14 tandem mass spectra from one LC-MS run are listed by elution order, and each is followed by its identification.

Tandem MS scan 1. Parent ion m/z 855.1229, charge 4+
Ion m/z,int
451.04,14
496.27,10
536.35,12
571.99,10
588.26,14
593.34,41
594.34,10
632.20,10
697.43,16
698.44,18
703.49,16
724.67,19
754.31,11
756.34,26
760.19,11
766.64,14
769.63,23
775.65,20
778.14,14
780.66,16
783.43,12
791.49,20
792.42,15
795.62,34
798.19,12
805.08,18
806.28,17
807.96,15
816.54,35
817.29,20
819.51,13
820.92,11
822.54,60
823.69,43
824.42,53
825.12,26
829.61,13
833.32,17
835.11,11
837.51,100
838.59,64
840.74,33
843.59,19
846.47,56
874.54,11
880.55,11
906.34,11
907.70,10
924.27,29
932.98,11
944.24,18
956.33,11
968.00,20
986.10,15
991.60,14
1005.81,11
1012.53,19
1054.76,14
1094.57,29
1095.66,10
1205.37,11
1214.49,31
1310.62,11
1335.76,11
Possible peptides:
  [TMT6plex]-ENDIDYDSESSSSGLGHSSDDSSSHGC[Carbamidomethyl]K[TMT6plex] 0.99
Theoretical neutral mass: 3416.4588 Da | From protein: Sorting nexin-10 (SNX10, Q9Y5X0) | Observed mass: 3416.462 Da
Fragment ions:
ion	m/z
y2	536.35
b3	588.26
y3	593.34
y3 isotope	594.34
y21^3	775.65
y13^2	795.62
b5	816.54
y5	817.29
y15^2	880.55
y16^2	924.27
y7	991.60
y19^2	1054.76
b7	1094.57
b7 isotope	1095.66
b21^2	1214.49
b9	1310.62
b24-H2O^2	1335.76

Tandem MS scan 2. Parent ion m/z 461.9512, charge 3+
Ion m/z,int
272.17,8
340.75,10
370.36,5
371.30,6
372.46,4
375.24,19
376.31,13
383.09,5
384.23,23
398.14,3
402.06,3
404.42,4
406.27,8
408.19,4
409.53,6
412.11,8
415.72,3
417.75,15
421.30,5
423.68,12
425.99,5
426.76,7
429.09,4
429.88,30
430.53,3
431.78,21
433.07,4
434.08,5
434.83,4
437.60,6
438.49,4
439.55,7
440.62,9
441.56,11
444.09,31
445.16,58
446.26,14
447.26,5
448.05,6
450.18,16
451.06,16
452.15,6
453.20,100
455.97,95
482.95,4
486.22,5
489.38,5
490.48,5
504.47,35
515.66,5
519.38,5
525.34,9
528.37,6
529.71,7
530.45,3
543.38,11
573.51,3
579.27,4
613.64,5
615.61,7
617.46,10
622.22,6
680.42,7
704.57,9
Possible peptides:
  [TMT6plex]-DVVHSIQK[TMT6plex] 0.98
Theoretical neutral mass: 1382.8287 Da | From protein: FYVE, RhoGEF and PH domain-containing protein 3 (FGD3, Q5JSP0) | Observed mass: 1382.832 Da
Fragment ions:
ion	m/z
b4^2	340.75
b5-H2O^2	375.24
y1	376.31
b5^2	384.23
y5^2	421.30
b6-H2O^2	431.78
prec-H2O^3	455.97
y2	504.47
b3-H2O	525.34
b3	543.38
y3	617.46
b4	680.42
y4	704.57

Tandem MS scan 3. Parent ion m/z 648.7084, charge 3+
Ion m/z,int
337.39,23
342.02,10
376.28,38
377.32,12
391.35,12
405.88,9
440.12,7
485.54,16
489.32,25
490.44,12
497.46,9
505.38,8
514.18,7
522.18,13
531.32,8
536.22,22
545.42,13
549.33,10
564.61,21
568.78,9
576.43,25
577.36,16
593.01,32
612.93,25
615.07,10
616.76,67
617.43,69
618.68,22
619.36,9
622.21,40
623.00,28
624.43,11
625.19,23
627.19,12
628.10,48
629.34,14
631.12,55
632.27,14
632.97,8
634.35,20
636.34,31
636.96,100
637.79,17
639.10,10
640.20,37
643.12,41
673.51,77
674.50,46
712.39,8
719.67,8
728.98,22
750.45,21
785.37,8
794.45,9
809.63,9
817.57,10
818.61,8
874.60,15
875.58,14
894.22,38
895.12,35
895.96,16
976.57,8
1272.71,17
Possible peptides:
  [TMT6plex]-RQPVVC[Carbamidomethyl]TGGSPSIK[TMT6plex] 0.99
Theoretical neutral mass: 1943.1028 Da | From protein: Mismatch repair endonuclease PMS2 (PMS2, P54278) | Observed mass: 1943.103 Da
Fragment ions:
ion	m/z
y4^2	337.39
y1	376.28
y1 isotope	377.32
b6^2	485.54
y2	489.32
b2	514.18
b7^2	536.22
b8^2	564.61
y9^2	568.78
y3	576.43
b9^2	593.01
b10^2	636.34
prec-H2O^3	643.12
y4	673.51
b12-H2O^2	719.67
b13^2	785.37
b5	809.63
y6	817.57
y7	874.60

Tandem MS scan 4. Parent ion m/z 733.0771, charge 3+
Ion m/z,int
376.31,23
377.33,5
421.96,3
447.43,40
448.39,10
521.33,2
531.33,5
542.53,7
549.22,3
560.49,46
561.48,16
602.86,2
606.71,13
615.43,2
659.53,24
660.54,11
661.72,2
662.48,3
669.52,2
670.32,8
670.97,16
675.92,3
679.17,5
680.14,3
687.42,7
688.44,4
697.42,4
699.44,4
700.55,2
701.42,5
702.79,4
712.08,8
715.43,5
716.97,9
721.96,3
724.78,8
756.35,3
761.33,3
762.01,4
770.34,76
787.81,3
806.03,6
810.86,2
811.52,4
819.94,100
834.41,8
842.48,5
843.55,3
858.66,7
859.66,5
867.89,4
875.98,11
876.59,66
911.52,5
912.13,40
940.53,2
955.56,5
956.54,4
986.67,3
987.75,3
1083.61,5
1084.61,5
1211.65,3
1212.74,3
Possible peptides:
  [TMT6plex]-HM[Oxidation]QAELQQQQAVLAK[TMT6plex] 0.99
Theoretical neutral mass: 2196.2091 Da | From protein: Sperm-associated antigen 5 (SPAG5, Q96R06) | Observed mass: 2196.209 Da
Fragment ions:
ion	m/z
y1	376.31
y1 isotope	377.33
y2	447.43
y2 isotope	448.39
y3	560.49
y3 isotope	561.48
b8^2	606.71
y4	659.53
y4 isotope	660.54
b9^2	670.32
b11^2	770.34
b5	842.48
b5 isotope	843.55
y6	858.66
b13^2	875.98
b14^2	911.52
b6	955.56
b6 isotope	956.54
y7	986.67
b7	1083.61
b8	1211.65

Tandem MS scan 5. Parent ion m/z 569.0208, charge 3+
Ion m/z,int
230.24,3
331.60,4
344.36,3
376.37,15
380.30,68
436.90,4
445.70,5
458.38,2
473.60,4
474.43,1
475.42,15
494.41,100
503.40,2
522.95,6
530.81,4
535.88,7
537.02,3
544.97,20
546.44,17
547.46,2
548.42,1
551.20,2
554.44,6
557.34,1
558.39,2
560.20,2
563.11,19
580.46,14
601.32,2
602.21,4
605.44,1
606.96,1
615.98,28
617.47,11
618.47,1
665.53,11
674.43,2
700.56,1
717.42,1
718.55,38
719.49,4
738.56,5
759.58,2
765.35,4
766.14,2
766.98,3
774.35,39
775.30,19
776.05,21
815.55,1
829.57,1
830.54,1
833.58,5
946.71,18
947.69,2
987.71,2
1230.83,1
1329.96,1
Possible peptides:
  [TMT6plex]-K[TMT6plex]GDLDTAAVK[TMT6plex] 0.99
Theoretical neutral mass: 1704.0390 Da | From protein: DNA topoisomerase 2-beta (TOP2B, Q02880) | Observed mass: 1704.041 Da
Fragment ions:
ion	m/z
y1	376.37
b3^2	380.30
b4^2	436.90
y2	475.42
b5^2	494.41
b6-H2O^2	535.88
b6^2	544.97
y3	546.44
y3 isotope	547.46
prec-H2O^3	563.11
b7^2	580.46
b8^2	615.98
y4	617.47
y4 isotope	618.47
b9^2	665.53
y5	718.55
y5 isotope	719.49
b3	759.58
y6	833.58
y7	946.71
y7 isotope	947.69
b5	987.71
b8	1230.83

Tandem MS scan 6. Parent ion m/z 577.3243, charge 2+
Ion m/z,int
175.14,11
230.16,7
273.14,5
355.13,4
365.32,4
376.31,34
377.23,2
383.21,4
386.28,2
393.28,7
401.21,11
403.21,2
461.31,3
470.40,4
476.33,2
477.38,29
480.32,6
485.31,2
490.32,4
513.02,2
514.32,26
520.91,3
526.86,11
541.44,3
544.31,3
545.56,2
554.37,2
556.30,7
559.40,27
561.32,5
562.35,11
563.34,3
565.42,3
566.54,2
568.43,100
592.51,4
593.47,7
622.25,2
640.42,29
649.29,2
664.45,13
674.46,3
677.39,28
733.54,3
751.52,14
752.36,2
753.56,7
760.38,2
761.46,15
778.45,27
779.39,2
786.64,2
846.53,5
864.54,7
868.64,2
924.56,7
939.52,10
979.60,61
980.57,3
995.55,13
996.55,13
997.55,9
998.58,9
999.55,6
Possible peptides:
  [TMT6plex]-YSLASLDR 0.99
Theoretical neutral mass: 1152.6342 Da | From protein: RNA exonuclease 1 homolog (REXO1, Q8N1G1) | Observed mass: 1152.634 Da
Fragment ions:
ion	m/z
y1	175.14
y2-NH3	273.14
a1	365.32
b1	393.28
b2	480.32
y4	490.32
y5-NH3	544.31
y5	561.32
a3	565.42
prec-H2O^2	568.43
b3	593.47
b4	664.45
y6	674.46
b5-H2O	733.54
b5	751.52
b5 isotope	752.36
y7	761.46
b6-H2O	846.53
b6	864.54
b7	979.60
b7 isotope	980.57

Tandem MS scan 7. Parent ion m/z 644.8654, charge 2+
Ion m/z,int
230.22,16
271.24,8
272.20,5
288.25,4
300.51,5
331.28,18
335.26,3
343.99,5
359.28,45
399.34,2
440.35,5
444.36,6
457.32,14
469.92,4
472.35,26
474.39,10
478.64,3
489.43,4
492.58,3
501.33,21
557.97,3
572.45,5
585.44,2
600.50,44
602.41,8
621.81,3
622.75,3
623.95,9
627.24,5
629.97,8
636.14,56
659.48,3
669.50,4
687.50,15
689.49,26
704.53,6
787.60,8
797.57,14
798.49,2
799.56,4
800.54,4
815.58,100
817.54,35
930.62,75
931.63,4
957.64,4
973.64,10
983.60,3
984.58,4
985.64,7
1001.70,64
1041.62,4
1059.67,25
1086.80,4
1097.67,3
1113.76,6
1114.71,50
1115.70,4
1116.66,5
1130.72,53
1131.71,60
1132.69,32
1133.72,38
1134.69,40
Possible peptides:
  [TMT6plex]-ELQSQWLR 0.99
Theoretical neutral mass: 1287.7138 Da | From protein: Ethanolamine kinase 1 (ETNK1, Q9HBU6) | Observed mass: 1287.716 Da
Fragment ions:
ion	m/z
y2-NH3	271.24
y2	288.25
a1	331.28
b1	359.28
a2	444.36
y3-NH3	457.32
b2	472.35
y3	474.39
a3	572.45
y4-NH3	585.44
b3	600.50
y4	602.41
prec-H2O^2	636.14
a4	659.48
b4-H2O	669.50
b4	687.50
y5	689.49
b5-H2O	797.57
y6-H2O	799.56
y6-NH3	800.54
b5	815.58
y6	817.54
y7	930.62
y7 isotope	931.63
a6	973.64
b6-H2O	983.60
b6-NH3	984.58
b6	1001.70
b7-NH3	1097.67
b7	1114.71
b7 isotope	1115.70

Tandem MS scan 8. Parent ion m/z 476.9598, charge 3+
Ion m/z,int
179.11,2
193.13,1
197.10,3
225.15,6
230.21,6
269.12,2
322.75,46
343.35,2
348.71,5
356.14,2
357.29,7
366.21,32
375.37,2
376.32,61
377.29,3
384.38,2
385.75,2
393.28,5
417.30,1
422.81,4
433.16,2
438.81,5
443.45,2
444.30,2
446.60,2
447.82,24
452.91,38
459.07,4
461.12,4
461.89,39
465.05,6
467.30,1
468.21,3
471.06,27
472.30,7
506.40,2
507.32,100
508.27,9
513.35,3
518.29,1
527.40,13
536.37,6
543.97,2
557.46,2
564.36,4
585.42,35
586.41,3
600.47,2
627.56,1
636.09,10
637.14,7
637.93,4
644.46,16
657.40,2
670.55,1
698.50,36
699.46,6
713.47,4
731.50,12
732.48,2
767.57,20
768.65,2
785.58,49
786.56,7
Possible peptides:
  [TMT6plex]-IEIISHMK[TMT6plex] 0.99
Theoretical neutral mass: 1427.8576 Da | From protein: Microtubule-actin cross-linking factor 1, isoforms 1/2/3/4/5 (MACF1, Q9UPN3) | Observed mass: 1427.858 Da
Fragment ions:
ion	m/z
y3^2	322.75
y4^2	366.21
y1	376.32
y1 isotope	377.29
b5^2	393.28
y5^2	422.81
a2	444.30
b6-H2O^2	452.91
b6^2	461.89
y2	507.32
y2 isotope	508.27
b7^2	527.40
y7^2	543.97
b3	585.42
b3 isotope	586.41
y3	644.46
b4	698.50
b4 isotope	699.46
y4-H2O	713.47
y4	731.50
y4 isotope	732.48
b5-H2O	767.57
b5-H2O isotope	768.65
b5	785.58
b5 isotope	786.56

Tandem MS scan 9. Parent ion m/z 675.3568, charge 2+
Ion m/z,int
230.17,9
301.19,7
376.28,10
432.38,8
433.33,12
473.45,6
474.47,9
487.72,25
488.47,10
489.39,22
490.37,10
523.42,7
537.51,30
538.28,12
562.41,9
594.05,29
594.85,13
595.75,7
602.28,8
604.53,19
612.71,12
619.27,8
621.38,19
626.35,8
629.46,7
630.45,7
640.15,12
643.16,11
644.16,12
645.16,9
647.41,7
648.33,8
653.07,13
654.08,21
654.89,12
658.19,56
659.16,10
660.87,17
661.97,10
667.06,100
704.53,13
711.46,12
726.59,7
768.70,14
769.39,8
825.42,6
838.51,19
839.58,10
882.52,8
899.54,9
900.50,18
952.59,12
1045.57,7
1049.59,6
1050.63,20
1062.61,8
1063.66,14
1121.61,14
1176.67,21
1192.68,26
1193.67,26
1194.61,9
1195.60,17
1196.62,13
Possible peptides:
  [TMT6plex]-AFNYSSYLR 0.90
Theoretical neutral mass: 1348.6978 Da | From protein: Zinc finger protein 670 (ZNF670, Q9BS34) | Observed mass: 1348.699 Da
Fragment ions:
ion	m/z
b1	301.19
y3-H2O	433.33
b3	562.41
b6-NH3	882.52
b6	899.54
b7-NH3	1045.57
y8	1049.59
b7	1062.61

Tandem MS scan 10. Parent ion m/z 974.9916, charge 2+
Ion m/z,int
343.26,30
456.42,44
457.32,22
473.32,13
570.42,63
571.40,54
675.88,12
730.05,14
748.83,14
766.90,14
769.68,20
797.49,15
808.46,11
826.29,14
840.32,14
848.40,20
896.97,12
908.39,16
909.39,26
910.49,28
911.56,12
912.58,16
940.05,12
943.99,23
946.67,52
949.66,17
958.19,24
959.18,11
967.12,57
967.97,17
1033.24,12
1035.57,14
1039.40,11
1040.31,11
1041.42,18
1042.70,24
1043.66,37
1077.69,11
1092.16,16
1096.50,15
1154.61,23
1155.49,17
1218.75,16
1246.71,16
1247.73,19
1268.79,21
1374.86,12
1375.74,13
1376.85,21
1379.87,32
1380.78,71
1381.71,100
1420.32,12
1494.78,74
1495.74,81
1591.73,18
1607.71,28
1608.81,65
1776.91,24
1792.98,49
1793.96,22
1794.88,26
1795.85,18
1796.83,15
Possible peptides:
  [TMT6plex]-LINPENMGFEQSGQR 0.90
Theoretical neutral mass: 1947.9676 Da | From protein: Sacsin (SACS, Q9NZJ4) | Observed mass: 1947.969 Da
Fragment ions:
ion	m/z
b1	343.26
b2	456.42
b3	570.42
y8	908.39
b6	910.49
b6 isotope	911.56
y9	1039.40
b7	1041.42
b10	1374.86
b10 isotope	1375.74
y12	1379.87

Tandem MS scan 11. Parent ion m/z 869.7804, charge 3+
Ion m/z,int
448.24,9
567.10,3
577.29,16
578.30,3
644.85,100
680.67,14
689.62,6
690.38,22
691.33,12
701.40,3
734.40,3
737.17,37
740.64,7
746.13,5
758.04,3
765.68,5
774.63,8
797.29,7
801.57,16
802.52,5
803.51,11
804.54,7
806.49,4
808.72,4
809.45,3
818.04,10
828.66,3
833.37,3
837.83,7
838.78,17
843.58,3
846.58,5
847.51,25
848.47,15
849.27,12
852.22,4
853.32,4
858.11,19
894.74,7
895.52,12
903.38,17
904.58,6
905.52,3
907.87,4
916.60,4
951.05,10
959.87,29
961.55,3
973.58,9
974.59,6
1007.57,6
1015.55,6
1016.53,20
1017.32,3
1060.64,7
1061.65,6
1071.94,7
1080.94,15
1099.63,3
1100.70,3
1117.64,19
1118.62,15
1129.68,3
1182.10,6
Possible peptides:
  [TMT6plex]-AGSAM[Oxidation]AIGGGGGSGTLGSGLLLEDSAR 0.90
Theoretical neutral mass: 2606.3173 Da | From protein: Forkhead box protein O3 (FOXO3, O43524) | Observed mass: 2606.319 Da
Fragment ions:
ion	m/z
y4	448.24
y5	577.29
y5 isotope	578.30
y6	690.38
y6 isotope	691.33
b6	734.40
b16-H2O^2	737.17
y7	803.51
y7 isotope	804.54
b18^2	818.04
b19^2	846.58
b7	847.51
b7 isotope	848.47
b20^2	903.38
y8	916.60
b21^2	959.87
b9	961.55
y9	973.58
y9 isotope	974.59
b22^2	1016.53
y10	1060.64
y10 isotope	1061.65
b23^2	1080.94
y11-H2O	1099.63
y11	1117.64
y11 isotope	1118.62

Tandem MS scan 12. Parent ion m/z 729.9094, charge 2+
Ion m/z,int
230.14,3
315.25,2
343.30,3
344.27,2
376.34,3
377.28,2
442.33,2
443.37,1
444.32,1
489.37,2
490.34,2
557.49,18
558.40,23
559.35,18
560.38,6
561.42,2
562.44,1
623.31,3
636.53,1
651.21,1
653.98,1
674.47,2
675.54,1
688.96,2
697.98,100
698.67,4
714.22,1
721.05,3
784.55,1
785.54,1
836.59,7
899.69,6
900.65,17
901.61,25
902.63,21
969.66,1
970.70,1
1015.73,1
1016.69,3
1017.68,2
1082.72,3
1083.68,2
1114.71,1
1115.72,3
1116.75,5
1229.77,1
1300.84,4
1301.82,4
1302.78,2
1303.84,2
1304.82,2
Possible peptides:
  [TMT6plex]-M[Oxidation]MDSLFLK[TMT6plex] 0.90
Theoretical neutral mass: 1457.8028 Da | From protein: U3 small nucleolar ribonucleoprotein protein MPP10 (MPHOSPH10, O00566) | Observed mass: 1457.804 Da
Fragment ions:
ion	m/z
y1	376.34
y2	489.37
b3	623.31
prec-H2O^2	721.05
y5	836.59
y7	1082.72

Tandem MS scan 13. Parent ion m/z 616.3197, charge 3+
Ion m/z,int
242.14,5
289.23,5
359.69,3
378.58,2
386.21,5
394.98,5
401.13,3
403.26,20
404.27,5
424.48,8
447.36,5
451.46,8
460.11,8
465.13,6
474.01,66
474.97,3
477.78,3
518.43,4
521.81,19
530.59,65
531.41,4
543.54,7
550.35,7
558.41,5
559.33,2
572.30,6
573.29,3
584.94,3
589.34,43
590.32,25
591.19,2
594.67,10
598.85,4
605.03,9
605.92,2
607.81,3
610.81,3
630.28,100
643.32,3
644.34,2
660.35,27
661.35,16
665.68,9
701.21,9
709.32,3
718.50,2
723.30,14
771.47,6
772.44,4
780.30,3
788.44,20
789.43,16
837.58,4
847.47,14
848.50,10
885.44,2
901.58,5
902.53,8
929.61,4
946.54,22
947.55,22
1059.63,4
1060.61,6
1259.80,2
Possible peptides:
  [TMT6plex]-QSLC[Carbamidomethyl]EVLQAWNNR 0.99
Theoretical neutral mass: 1845.9359 Da | From protein: 1-phosphatidylinositol 3-phosphate 5-kinase (PIKFYVE, Q9Y2I7) | Observed mass: 1845.937 Da
Fragment ions:
ion	m/z
y2	289.23
y6^2	394.98
y3	403.26
y3 isotope	404.27
b5^2	424.48
y7^2	451.46
b6^2	474.01
b7^2	530.59
b3	558.41
y4-NH3	572.30
y4-NH3 isotope	573.29
y4	589.34
b8^2	594.67
b9^2	630.28
y5-NH3	643.32
y5	660.35
b4	718.50
b10^2	723.30
y6	788.44
b5	847.47
b5 isotope	848.50
y7	901.58
b6	946.54
b7	1059.63

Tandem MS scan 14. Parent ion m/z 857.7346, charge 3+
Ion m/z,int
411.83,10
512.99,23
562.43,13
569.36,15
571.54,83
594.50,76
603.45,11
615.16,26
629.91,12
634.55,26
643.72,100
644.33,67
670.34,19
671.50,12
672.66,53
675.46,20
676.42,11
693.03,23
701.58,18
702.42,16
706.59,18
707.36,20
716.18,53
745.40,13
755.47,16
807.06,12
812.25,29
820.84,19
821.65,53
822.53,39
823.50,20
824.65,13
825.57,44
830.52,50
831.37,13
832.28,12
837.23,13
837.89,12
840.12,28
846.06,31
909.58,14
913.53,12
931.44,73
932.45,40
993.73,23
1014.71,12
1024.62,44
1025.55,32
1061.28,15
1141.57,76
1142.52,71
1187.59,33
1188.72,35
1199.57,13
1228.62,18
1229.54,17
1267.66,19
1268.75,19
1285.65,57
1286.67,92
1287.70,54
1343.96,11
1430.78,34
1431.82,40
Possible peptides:
  [TMT6plex]-M[Oxidation]GQLFSDYVGSPITC[Carbamidomethyl]TC[Carbamidomethyl]FSR 0.99
Theoretical neutral mass: 2570.1807 Da | From protein: WD repeat domain-containing protein 83 (WDR83, Q9BRX9) | Observed mass: 2570.182 Da
Fragment ions:
ion	m/z
b7^2	512.99
b3	562.43
y4	569.36
y9^2	571.54
y10^2	615.16
y11-H2O^2	634.55
y11^2	643.72
y5	670.34
b10^2	672.66
b4	675.46
b4 isotope	676.42
y12^2	693.03
b11^2	716.18
b12-H2O^2	755.47
b13^2	820.84
y6	830.52
y6 isotope	831.37
b6	909.58
y7-H2O	913.53
y7	931.44
y7 isotope	932.45
b7	1024.62
b7 isotope	1025.55
y9	1141.57
b8	1187.59
y10	1228.62
y10 isotope	1229.54
y11-H2O	1267.66
y11-H2O isotope	1268.75
y11	1285.65
b9	1286.67
b9 isotope	1287.70
b11	1430.78

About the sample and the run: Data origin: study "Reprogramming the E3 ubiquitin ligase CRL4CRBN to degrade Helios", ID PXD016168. organism=Homo sapiens. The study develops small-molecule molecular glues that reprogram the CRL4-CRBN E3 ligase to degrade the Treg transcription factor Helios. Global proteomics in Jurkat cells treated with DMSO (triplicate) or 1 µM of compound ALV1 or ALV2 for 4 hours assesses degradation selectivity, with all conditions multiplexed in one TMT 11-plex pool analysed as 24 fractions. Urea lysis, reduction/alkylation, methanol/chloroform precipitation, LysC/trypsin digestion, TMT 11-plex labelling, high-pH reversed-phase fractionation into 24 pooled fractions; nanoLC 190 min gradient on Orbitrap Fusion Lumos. The sample: run type: fraction series; strain: Jurkat; material: cells; health: T-cell acute lymphoblastic leukemia cell line; time: 4 hours; tmt channels: vehicle (DMSO) x3, ALV1 1 µM, ALV2 1 µM; fraction: 13. The enzyme used for digestion was trypsin. Acquisition details: instrument Orbitrap Fusion Lumos, fragmentation CID. MS2 resolution: low (0.5 m/z tolerance).